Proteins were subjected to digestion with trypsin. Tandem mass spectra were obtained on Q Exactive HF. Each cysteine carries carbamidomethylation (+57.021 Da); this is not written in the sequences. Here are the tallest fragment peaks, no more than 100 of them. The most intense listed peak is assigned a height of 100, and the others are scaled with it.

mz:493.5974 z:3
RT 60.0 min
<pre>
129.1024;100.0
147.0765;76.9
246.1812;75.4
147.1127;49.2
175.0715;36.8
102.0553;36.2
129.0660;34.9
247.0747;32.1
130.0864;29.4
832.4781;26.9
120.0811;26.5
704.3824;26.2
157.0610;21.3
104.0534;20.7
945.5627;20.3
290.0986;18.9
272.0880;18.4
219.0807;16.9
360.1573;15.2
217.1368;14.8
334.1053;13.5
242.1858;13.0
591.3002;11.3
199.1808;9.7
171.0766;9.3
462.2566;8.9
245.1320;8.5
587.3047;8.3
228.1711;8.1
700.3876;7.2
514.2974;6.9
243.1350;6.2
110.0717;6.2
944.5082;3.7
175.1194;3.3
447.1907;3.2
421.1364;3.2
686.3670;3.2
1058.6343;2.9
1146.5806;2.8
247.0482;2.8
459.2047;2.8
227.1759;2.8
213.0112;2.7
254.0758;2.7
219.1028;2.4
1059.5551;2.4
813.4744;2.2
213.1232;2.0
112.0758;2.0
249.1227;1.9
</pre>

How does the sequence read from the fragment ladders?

The precursor m/z of 493.5974 at charge 3+ translates to a neutral mass of 1477.770 Da.

y ladder as read from the C-terminus, with water plus a proton (19.018) as the base:
y1 147.1127: +128.0949 = K
y2 246.1812: +99.0685 = V
y4 462.2566: +216.0754 = perhaps D + T, or E + S (order unknown)
y5 591.3002: +129.0436 = E
y6 704.3824: +113.0822 = L/I
y7 832.4781: +128.0957 = K
y8 945.5627: +113.0846 = L/I
The gap from the last y ion to the whole peptide (MH+) is 533.21, which corresponds to residues not identified by this step

Here is the b series, read from the N-terminus and starting from a proton (1.007):
b2 175.0715: +174.0642 = maybe S + S
b3 290.0986: +115.0271 = D
b4 421.1364: +131.0378 = M

Joining the ladders at b 421.1364 and y 945.5627: 113.09 = L/I

These steps get as far as {174.0642}DMLLKLE{216.0754}VK, leaving the gaps open. Each L may be isoleucine.

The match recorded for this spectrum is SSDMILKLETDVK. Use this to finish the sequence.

- SS: calculated 174.064, observed 174.0642
- TD: calculated 216.075, observed 216.0754
The peptide's calculated mass is 1477.770 Da.

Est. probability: 99%
Fragment matches: imm(E) (102.0553), imm(M) (104.0534), y1-H2O (129.1024), y1-NH3 (130.0864), a2 (147.0765), y1 (147.1127), b2-H2O (157.0610), b2 (175.0715), internal IL-CO (199.1808), internal MI-CO (217.1368), internal DM-CO (219.0807), internal IL (227.1759), y2-H2O (228.1711), internal LK (242.1858), internal LE (243.1350), internal MI (245.1320), y2 (246.1812), internal DM (247.0747), b3-H2O (272.0880), b3 (290.0986), internal SDM (334.1053), internal DMI (360.1573), b4 (421.1364), internal SDMI (447.1907), y4 (462.2566), y5 (591.3002), y6-H2O (686.3670), y6 (704.3824), y7 (832.4781), y8 (945.5627)